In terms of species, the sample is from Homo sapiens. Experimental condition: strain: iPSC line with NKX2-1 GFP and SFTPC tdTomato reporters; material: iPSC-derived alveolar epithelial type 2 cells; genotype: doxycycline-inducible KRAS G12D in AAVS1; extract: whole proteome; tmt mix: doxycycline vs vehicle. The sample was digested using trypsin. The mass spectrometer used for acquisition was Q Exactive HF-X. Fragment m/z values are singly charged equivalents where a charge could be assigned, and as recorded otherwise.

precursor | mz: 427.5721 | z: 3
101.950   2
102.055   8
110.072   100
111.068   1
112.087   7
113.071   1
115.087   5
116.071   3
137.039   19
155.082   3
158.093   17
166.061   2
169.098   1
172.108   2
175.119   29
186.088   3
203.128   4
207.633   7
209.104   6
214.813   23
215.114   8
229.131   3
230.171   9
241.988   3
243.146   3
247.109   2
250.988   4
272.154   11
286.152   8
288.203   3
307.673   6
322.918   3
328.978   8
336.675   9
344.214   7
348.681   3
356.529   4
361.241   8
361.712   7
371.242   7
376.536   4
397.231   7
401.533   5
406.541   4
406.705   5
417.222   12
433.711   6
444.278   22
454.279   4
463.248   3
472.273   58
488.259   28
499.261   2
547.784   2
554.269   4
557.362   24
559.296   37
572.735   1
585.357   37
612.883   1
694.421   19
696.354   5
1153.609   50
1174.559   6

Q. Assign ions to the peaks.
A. 110.07 is immonium H; 112.09 is immonium R-NH3; 158.09 is y1-NH3; 175.12 is y1; 186.09 is internal GQ; 209.10 is internal HA; 215.11 is y2-NH3; 230.17 is whole tag; 286.15 is y3-NH3; 344.21 is b2; 348.68 is y8++; 361.71 is b5++; 397.23 is b6++; 417.22 is y5; 444.28 is a3; 472.27 is b3; 488.26 is y6; 557.36 is a4; 559.30 is y7; 585.36 is b4; 696.35 is y8

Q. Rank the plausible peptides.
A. [TMT6plex]-GGQLHAAGGAGR, very high, 99%

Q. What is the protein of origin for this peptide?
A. SCRIB overlapping open reading frame protein (SCRIB, C0HLS1), residues 103 to 114.

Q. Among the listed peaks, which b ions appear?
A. b2, b3, b4, b5 and b6.

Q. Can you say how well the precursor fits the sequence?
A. Using the theoretical m/z of 427.5722, one obtains an error of -0.3 ppm.

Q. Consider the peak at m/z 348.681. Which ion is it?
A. Ion y8++ is the peak at m/z 348.681: the last 8 residues (HAAGGAGR), charge 2+.